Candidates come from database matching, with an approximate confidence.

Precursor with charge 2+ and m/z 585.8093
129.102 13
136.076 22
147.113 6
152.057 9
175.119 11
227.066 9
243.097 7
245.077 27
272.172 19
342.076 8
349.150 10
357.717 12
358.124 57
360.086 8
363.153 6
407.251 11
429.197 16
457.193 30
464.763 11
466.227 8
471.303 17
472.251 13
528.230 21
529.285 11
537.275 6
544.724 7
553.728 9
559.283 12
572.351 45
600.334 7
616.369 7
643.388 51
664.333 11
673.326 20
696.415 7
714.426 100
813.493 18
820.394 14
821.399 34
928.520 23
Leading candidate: (+42.01)-AEDVAATAKPR (99%)
Mods: acetylation on the N-terminus; Chemical formula: C49H83N15O18; Calculated monoisotopic mass: 1169.6041 Da; Precursor error: -0.0 ppm; From protein: Diphthine--ammonia ligase (CHLRE_03g144767v5, A8J349); Protein positions: 2-12; Organism: Chlamydomonas reinhardtii; Precursor neutral mass: 1169.604 Da
Labelled peaks: y1 at 175.119 | ED-H2O internal at 227.066 | b2 at 243.097 | ED internal at 245.077 | y2 at 272.172 | y7++ at 357.717 | b3 at 358.124 | y8++ at 407.251 | a4 at 429.197 | b4 at 457.193 | y9++ at 464.763 | y4 at 471.303 | b5 at 528.230 | y10++ at 529.285 | y5 at 572.351 | y6 at 643.388 | y7-H2O at 696.415 | y7 at 714.426 | y8 at 813.493 | y9 at 928.520

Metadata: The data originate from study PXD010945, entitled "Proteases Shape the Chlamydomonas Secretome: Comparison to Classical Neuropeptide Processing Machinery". The sample derives from Chlamydomonas reinhardtii. Experimental condition: material: soluble secretome of mating gametes; extract: SDS-PAGE gel slice, tryptic digest. Protease: trypsin. The instrument used was Orbitrap Fusion.